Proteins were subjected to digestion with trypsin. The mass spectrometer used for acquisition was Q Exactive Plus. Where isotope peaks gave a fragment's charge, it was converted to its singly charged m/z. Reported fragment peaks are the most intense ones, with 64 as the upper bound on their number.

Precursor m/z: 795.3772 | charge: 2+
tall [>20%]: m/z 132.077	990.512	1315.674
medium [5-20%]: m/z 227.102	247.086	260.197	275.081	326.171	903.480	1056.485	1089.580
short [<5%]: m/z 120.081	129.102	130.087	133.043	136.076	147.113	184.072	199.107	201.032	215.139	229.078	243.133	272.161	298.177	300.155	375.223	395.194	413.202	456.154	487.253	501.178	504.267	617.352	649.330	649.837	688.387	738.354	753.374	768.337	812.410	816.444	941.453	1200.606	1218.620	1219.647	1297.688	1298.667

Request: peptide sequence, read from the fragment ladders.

The precursor's neutral mass is 1588.740 Da, given m/z 795.3772 and charge 2+.

From the C-terminus, the y series, with water plus one proton (19.018) as its origin:
y1 147.113: +128.095 = K
y2 260.197: +113.084 = L/I
y3 375.223: +115.026 = D
y4 504.267: +129.044 = E
y5 617.352: +113.085 = L/I
y6 688.387: +71.035 = A
y7 816.444: +128.057 = Q
y8 903.480: +87.036 = S
y9 990.512: +87.032 = S
y10 1089.580: +99.068 = V
y11 1218.620: +129.040 = E
y12 1315.674: +97.054 = P
Step from the final y ion to the whole peptide (MH+): 274.07 = maybe C(+57.02) + N; order not shown

b ions read from the N-terminal end; the starting point is a proton (1.007):
b2 275.081: +274.074 = maybe C(+57.02) + N; order not shown
b4 501.178: +226.097 = maybe E + P; order not shown

Reading, N- to C-terminus: <gap 274.074>PEVSSQALEDLK (unresolved stretches are given as masses). L is written for L/I.

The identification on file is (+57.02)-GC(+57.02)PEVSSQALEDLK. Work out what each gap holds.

(+57.02)-GC(+57.02) accounts for the 274.074 gap (calc. 274.074).
Whole peptide: calculated 1588.740 Da, measured 1588.740.

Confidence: 0.90
Fragment ions: 1315.674 y12 | 990.512 y9 | 275.081 b2 | 1089.580 y10 | 227.102 internal-PE | 326.171 internal-PEV | 247.086 a2 | 903.480 y8 | 260.197 y2 | 1218.620 y11 | 688.387 y6 | 147.113 y1 | 199.107 internal-PE-CO | 504.267 y4 | 617.352 y5 | 501.178 b4 | 816.444 y7 | 375.223 y3 | 215.139 internal-LE-CO | 133.043 imm C(cam) | 1200.606 y11-H2O | 129.102 y1-H2O | 130.087 y1-NH3 | 649.837 y12-H2O^2 isotope | 738.354 y13^2 | 243.133 internal-LE | 413.202 internal-PEVS | 649.330 y12-H2O^2